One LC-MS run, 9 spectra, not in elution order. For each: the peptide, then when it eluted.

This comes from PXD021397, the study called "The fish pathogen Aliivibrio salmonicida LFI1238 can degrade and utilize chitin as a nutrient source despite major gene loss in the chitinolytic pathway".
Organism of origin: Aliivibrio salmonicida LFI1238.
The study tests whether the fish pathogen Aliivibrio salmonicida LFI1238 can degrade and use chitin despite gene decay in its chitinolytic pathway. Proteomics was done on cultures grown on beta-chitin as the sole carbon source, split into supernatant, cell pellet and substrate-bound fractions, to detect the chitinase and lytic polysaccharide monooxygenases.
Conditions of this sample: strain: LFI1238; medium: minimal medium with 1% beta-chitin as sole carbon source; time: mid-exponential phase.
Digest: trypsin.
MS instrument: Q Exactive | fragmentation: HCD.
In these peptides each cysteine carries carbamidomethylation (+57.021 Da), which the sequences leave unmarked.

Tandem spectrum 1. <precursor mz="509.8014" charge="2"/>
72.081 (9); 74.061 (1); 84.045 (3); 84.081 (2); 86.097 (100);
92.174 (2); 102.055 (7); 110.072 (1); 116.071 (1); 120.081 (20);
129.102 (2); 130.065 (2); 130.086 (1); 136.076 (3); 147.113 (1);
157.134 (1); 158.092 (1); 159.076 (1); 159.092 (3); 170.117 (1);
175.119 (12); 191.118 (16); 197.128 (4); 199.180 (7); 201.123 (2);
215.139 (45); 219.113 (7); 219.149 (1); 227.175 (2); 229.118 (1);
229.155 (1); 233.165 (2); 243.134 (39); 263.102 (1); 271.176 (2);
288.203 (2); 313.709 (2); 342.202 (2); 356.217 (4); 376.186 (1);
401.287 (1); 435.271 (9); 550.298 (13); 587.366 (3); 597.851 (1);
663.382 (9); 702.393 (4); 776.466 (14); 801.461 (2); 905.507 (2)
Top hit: LELIDFIR (very high)
Labelled peaks:
84.045 imm E-18
86.097 imm L/I
102.055 imm E
120.081 imm F
158.092 y1-17
175.119 y1
199.180 internal-LI-28
201.123 internal-ID-28
215.139 a2
227.175 internal-LI
229.118 internal-ID
243.134 b2
263.102 internal-DF
271.176 y2-17
288.203 y2
342.202 internal-LID
356.217 b3
376.186 internal-IDF
435.271 y3
550.298 y4
663.382 y5
776.466 y6
905.507 y7
Recorded at 52.7 min

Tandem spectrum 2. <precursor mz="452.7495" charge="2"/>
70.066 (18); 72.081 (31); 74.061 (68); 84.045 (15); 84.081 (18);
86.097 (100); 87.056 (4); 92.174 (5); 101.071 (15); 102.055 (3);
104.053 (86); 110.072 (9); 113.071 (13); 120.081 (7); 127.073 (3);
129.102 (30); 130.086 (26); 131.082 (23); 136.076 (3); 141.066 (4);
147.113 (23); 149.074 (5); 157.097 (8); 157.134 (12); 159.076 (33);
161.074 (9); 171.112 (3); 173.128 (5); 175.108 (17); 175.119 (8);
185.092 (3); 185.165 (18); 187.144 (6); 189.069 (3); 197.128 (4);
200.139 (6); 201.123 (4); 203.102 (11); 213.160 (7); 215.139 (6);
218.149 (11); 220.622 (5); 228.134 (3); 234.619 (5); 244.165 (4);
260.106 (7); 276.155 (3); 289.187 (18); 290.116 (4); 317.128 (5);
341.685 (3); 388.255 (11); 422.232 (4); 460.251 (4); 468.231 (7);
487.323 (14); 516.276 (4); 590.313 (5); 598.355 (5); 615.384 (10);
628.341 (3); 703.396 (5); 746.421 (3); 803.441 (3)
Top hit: TGMQVVAAK (very high)
Labelled peaks:
72.081 imm V
74.061 a1
84.045 imm Q-17
84.081 imm K-17
101.071 imm Q
104.053 imm M
129.102 y1-18
130.086 y1-17
131.082 a2
141.066 b2-18
147.113 y1
159.076 b2
161.074 internal-GM-28
171.112 internal-VA
189.069 internal-GM
200.139 y2-18
201.123 y2-17
218.149 y2
228.134 internal-QV
244.165 y5^2+
260.106 internal-MQ
289.187 y3
290.116 b3
317.128 internal-GMQ
388.255 y4
487.323 y5
598.355 y6-17
615.384 y6
746.421 y7
803.441 y8
Recorded at 15.5 min

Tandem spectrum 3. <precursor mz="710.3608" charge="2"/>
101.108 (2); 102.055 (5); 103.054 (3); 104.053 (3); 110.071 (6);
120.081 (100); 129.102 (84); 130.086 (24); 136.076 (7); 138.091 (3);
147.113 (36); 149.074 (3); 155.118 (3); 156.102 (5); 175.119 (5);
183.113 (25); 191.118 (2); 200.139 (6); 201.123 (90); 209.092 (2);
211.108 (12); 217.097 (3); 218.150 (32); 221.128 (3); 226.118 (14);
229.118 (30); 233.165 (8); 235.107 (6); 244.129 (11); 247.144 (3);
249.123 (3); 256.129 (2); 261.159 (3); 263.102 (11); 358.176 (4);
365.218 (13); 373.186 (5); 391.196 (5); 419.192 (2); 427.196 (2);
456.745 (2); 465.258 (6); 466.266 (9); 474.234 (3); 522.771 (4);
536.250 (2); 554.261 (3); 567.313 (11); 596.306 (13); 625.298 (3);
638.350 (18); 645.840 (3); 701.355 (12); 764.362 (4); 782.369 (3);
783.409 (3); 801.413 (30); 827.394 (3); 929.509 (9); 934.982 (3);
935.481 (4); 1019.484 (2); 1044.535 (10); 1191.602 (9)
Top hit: EVFDKYATTFAK (very high)
Labelled peaks:
101.108 imm K
102.055 a1
120.081 imm F
129.102 y1-18
130.086 y1-17
136.076 imm Y
147.113 y1
200.139 y2-18
201.123 a2
211.108 b2-18
218.150 y2
221.128 internal-TF-28
229.118 b2
235.107 internal-YA
244.129 internal-DK
247.144 internal-VF
249.123 internal-TF
263.102 internal-FD
358.176 b3-18
365.218 y3
391.196 internal-FDK
456.745 y8-17^2+
465.258 y8^2+
466.266 y4
522.771 y9^2+
554.261 internal-FDKY
567.313 y5
596.306 y10^2+
638.350 y6
645.840 y11^2+
701.355 precursor-18^2+
764.362 b6-18
782.369 b6
783.409 y7-18
801.413 y7
929.509 y8
1044.535 y9
1191.602 y10
Recorded at 26.6 min

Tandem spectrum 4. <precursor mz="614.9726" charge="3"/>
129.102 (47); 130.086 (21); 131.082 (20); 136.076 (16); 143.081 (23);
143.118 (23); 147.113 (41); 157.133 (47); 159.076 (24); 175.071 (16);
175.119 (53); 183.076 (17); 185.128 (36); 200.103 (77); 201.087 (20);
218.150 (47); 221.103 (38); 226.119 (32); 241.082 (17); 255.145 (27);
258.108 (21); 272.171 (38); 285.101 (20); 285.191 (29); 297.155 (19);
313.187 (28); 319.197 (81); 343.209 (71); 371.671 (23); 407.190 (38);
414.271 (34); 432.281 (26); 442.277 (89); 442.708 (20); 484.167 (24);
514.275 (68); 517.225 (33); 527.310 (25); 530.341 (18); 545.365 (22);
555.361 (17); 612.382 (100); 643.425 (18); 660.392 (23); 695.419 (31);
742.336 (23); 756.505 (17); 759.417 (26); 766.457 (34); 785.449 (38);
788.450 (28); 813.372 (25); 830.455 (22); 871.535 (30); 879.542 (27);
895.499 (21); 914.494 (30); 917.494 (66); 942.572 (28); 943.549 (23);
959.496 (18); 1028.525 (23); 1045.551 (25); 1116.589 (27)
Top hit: DSDKAPQAAEAM[+15.9949]GLVAPR (very high)
Labelled peaks:
175.071 a2
175.119 y1
255.145 y2-17
272.171 y2
297.155 internal-APQ
343.209 y3
371.671 b7^2+
407.190 b8^2+
442.277 y4
442.708 b9^2+
517.225 b5
555.361 y5
612.382 y6
695.419 y7-64
742.336 b7
759.417 y7
766.457 y8-64
813.372 b8
830.455 y8
895.499 y9-64
959.496 y9
Further peaks fit a co-eluting peptide: AAGLEGVQSPVAK/2 at m/z 613.84, with b2 143.081, y1 147.113, b3 200.103, y2 218.150, b4 313.187, y4 414.271, y8 785.449, y9 914.494
Recorded at 21.1 min

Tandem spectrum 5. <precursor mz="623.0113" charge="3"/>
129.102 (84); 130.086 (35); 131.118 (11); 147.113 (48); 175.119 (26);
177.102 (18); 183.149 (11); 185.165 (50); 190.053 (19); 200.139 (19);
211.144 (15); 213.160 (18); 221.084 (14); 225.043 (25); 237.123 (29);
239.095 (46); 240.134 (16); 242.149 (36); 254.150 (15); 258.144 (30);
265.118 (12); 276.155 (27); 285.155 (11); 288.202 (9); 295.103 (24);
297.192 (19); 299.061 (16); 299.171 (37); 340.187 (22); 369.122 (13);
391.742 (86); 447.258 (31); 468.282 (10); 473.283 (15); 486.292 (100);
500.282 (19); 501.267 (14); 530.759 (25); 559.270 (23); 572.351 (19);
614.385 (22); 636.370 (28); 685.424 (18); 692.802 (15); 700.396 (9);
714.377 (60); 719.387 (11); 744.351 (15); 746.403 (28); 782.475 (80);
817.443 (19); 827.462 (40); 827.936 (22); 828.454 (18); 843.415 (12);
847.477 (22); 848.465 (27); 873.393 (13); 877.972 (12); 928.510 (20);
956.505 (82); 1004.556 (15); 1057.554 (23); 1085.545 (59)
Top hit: IVERSELEEPAKPLEK (very high)
Labelled peaks:
129.102 y1-18
130.086 y1-17
147.113 y1
183.149 internal-PL-28
185.165 a2
200.139 internal-AK
211.144 internal-PL
213.160 b2
258.144 y2-18
276.155 y2
297.192 internal-PAK
340.187 internal-PLE
391.742 y7^2+
447.258 y8-18^2+
468.282 y4-18
486.292 y4
614.385 y5
636.370 internal-PAKPLE
685.424 y6
714.377 b6
782.475 y7
827.462 b7
827.936 y14^2+
928.510 a8
956.505 b8
1057.554 a9
1085.545 b9
Recorded at 17.0 min

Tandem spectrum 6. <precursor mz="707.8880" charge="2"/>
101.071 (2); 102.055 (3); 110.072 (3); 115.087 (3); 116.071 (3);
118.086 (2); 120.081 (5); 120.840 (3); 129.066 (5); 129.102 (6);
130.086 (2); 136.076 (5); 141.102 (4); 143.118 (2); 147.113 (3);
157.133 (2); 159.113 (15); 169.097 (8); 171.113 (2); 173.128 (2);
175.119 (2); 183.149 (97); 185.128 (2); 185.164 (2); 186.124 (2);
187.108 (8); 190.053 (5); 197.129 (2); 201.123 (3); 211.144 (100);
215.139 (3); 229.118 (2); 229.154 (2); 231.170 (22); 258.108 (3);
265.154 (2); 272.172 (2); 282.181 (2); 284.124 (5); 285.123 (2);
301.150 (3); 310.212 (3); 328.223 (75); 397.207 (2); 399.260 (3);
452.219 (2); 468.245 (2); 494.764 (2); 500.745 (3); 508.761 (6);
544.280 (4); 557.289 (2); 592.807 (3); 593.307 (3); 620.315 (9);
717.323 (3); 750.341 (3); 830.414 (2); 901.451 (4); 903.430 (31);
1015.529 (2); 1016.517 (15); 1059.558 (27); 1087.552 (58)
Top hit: SVNYRPADLAPLV (very high)
Labelled peaks:
118.086 y1
136.076 imm Y
157.133 internal-LA-28
159.113 a2
169.097 b2-18
183.149 internal-PL-28
185.128 internal-LA
187.108 b2
201.123 internal-DL-28
211.144 internal-PL
229.118 internal-DL
231.170 y2
282.181 internal-LAP
284.124 b3-17
301.150 b3
310.212 y3-18
328.223 y3
397.207 internal-PADL
399.260 y4
452.219 b8^2+
468.245 internal-PADLA
508.761 b9^2+
544.280 b10^2+
592.807 b11^2+
593.307 b11^2+ isotope
620.315 b5
903.430 b8
1016.517 b9
1059.558 a10
1087.552 b10
Recorded at 39.5 min

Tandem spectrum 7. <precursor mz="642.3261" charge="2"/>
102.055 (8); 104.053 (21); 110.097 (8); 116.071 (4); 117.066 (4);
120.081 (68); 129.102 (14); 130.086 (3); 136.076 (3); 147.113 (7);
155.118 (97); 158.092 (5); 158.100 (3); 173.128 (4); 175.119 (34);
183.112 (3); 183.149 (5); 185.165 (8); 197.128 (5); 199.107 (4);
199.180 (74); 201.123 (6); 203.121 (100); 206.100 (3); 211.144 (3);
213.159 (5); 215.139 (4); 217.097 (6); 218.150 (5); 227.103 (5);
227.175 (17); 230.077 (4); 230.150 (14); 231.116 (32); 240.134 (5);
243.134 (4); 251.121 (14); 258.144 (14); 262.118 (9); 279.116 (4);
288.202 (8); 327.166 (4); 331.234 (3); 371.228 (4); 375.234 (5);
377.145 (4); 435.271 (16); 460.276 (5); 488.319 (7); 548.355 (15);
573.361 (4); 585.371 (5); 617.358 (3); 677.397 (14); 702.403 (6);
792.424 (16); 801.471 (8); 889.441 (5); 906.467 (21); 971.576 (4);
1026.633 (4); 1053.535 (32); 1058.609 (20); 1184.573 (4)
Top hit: VMFNDELFIR (very high)
Labelled peaks:
102.055 imm E
104.053 imm M
120.081 imm F
158.092 y1-17
175.119 y1
203.121 a2
215.139 internal-EL-28
230.077 internal-ND
231.116 b2
243.134 internal-EL
251.121 internal-MF-28
262.118 internal-FN
279.116 internal-MF
288.202 y2
377.145 internal-FND
435.271 y3
548.355 y4
677.397 y5
792.424 y6
889.441 y7-17
906.467 y7
1053.535 y8
1184.573 y9
Further peaks fit a co-eluting peptide: LISGLVEIELAK/2 at m/z 642.89, with y1 147.113, y2 218.150, b2 227.175, y3 331.234, b4 371.228, y4 460.276, y5 573.361, y6 702.403, y7 801.471, y9 971.576, y10 1058.609
Recorded at 45.3 min

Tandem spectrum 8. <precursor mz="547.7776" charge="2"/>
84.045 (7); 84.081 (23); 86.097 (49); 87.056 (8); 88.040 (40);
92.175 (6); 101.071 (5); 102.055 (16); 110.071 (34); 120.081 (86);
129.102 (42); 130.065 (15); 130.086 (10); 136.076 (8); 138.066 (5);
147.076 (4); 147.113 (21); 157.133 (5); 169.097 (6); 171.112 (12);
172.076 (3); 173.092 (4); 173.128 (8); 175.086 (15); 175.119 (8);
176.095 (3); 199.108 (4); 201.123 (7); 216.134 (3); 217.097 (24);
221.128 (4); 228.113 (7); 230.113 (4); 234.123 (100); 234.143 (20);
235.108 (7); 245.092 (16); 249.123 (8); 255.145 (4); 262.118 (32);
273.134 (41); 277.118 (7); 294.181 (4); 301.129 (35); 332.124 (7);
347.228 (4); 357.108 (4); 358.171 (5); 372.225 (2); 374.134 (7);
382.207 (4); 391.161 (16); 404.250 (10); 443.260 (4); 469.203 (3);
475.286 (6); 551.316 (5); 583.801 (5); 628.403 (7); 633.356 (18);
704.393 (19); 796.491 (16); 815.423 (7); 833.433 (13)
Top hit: NFEAGTAGISK (very high)
Labelled peaks:
84.045 imm E-18
84.081 imm K-17
86.097 imm L/I
87.056 a1
102.055 imm E
120.081 imm F
129.102 y1-18
130.086 y1-17
147.113 y1
171.112 internal-GI
173.092 internal-TA
173.128 internal-IS-28
201.123 internal-IS
216.134 y2-18
230.113 internal-AGT
234.123 a2
234.143 y2
245.092 b2-17
249.123 internal-FE-28
262.118 b2
277.118 internal-FE
347.228 y3
374.134 b3-17
391.161 b3
404.250 y4
475.286 y5
633.356 y7
704.393 y8
815.423 y9-18
833.433 y9
Recorded at 18.0 min

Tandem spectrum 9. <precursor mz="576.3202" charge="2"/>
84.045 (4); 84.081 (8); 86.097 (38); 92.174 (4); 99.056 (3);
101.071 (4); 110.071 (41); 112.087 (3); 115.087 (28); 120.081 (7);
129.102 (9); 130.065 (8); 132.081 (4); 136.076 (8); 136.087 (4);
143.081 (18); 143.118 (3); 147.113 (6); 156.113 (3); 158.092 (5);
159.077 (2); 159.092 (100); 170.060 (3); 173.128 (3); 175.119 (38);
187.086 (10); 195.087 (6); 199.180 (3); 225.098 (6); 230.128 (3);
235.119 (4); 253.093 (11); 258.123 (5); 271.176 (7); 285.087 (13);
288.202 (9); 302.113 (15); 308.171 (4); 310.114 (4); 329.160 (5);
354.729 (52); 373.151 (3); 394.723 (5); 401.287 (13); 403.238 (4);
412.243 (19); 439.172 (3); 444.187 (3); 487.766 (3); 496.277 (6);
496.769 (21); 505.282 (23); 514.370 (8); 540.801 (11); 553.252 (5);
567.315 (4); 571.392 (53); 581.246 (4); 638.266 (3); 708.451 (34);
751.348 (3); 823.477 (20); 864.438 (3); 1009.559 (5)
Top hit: AAWDHGIILR (very high)
Labelled peaks:
86.097 imm L/I
110.071 imm H
112.087 imm R-17
115.087 a2
143.081 b2
158.092 y1-17
159.092 imm W
175.119 y1
195.087 internal-HG
225.098 internal-DH-28
230.128 internal-AW-28
253.093 internal-DH
258.123 internal-AW
271.176 y2-17
288.202 y2
302.113 internal-WD
308.171 internal-HGI
310.114 internal-DHG
329.160 b3
354.729 y6^2+
373.151 internal-AWD
401.287 y3
403.238 y7-18^2+
412.243 y7^2+
439.172 internal-WDH
444.187 b4
496.277 y8-18^2+
496.769 y8-17^2+
505.282 y8^2+
514.370 y4
540.801 y9^2+
553.252 a5
567.315 precursor-18^2+
571.392 y5
581.246 b5
638.266 b6
708.451 y6
751.348 b7
823.477 y7
864.438 b8
1009.559 y8
Recorded at 28.3 min